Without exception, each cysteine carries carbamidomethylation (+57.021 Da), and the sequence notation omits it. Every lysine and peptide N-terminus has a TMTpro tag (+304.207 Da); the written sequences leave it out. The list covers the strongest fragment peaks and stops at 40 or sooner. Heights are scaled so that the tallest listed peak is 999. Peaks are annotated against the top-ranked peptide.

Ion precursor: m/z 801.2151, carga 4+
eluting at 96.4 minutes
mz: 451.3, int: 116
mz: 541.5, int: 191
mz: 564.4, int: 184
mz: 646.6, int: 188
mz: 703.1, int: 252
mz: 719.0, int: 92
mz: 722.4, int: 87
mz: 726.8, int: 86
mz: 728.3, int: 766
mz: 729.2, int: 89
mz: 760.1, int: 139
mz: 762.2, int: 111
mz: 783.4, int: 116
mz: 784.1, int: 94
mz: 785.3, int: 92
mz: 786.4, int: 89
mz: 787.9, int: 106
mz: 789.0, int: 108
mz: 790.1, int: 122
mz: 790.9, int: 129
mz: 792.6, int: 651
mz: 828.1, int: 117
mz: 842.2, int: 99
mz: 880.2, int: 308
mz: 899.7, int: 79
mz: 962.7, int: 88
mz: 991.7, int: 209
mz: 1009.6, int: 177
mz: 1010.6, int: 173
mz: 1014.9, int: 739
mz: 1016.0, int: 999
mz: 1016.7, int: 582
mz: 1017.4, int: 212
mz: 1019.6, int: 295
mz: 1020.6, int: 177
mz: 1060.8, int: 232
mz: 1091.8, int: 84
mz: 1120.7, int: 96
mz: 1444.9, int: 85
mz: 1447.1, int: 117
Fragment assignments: y1 = 451.3 | b4^2+ = 541.5 | y2 = 564.4 | b6^2+ = 646.6 | b7^2+ = 703.1 | b11^3+ = 728.3 | b8^2+ = 760.1 | y8^2+ = 762.2 | y9^2+ = 842.2 | b15^3+ = 880.2 | b3-18 = 962.7 | y6 = 1019.6 | y6 iso1 = 1020.6 | y13^2+ = 1060.8 | b11^2+ = 1091.8
Call: KENTPLLNCAKPDQDIK at M+1 [very weak, 35%]; alternatively KENTPLLN(+0.98)CAKPDQDIK [very weak, 25%]; alternatively KENTPLLNCAKPDQ(+0.98)DIK [very weak, 20%]; alternatively something unlisted [very weak, 20%]
Measured neutral mass: 3200.831 Da (M+1 peak)

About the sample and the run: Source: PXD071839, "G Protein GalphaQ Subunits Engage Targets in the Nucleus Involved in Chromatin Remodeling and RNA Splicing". Organism of origin: Homo sapiens. Sample conditions: strain: HEK293A; material: cells; extract: streptavidin pulldown of biotinylated proteins; multiplexed conditions: Galphaq(Q209L)-TurboID, Galphaq(wild type)-TurboID, TurboID-CaaX control. Cleavage enzyme: trypsin. Spectra from Orbitrap Fusion, fragmentation method CID. Expect fragment mass errors of up to 0.5 m/z.